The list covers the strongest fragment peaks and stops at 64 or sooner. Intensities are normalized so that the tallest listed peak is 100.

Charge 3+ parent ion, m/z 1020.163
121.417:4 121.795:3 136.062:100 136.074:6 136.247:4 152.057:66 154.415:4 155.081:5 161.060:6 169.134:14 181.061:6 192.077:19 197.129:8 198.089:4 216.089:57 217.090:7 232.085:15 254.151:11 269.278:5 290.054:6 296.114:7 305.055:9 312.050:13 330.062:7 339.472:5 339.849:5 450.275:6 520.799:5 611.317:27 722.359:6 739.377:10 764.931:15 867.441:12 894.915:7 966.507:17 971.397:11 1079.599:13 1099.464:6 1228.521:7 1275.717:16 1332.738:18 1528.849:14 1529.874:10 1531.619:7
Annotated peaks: no ion series assigned
What it could be: none found
Neutral mass: 3057.467 Da

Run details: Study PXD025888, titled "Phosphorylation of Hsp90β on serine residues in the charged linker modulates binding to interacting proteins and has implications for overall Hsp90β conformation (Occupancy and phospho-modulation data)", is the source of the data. The sample was obtained from Homo sapiens. Instrument for these spectra: Orbitrap Fusion.